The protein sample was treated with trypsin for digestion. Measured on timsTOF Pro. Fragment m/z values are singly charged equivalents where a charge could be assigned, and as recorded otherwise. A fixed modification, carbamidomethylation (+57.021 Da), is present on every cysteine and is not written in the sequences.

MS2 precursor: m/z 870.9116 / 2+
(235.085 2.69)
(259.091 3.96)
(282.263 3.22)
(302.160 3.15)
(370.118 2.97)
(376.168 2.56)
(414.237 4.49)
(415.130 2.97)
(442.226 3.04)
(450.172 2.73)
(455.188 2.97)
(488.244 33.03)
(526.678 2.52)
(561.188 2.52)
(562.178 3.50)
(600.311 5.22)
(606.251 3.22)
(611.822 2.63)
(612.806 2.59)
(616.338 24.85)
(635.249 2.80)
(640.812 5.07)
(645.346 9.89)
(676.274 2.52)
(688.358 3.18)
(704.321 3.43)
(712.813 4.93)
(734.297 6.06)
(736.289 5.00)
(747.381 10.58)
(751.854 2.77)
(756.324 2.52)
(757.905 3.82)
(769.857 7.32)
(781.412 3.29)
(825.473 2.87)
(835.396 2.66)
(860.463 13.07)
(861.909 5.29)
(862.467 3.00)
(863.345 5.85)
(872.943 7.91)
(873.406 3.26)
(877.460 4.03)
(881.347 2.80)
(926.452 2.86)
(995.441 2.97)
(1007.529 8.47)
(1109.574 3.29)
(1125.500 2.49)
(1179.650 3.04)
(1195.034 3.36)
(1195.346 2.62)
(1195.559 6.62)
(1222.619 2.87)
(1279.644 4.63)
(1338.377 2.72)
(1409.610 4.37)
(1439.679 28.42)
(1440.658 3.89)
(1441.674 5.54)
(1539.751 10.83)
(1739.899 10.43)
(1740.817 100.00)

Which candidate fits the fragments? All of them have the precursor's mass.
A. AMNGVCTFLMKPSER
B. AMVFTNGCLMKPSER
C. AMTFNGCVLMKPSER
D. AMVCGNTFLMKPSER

AMVCGNTFLMKPSER, candidate D. Per candidate, the matched b and y ions number 9 for A, 8 for B, 7 for C and 13 for D.

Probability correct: 99%
Fragment matches: 1740.82 -> parent, 488.24 -> y4, 1439.68 -> y12, 616.34 -> y5, 860.46 -> y7, 747.38 -> y6, 1007.53 -> y8, 734.30 -> b7, 863.35 -> b8-H2O, 861.91 -> parent-H2O++, 1279.64 -> y11, 442.23 -> int. KPSE, 1222.62 -> y10, 881.35 -> b8, 835.40 -> y14++, 611.82 -> y10++, 1125.50 -> b10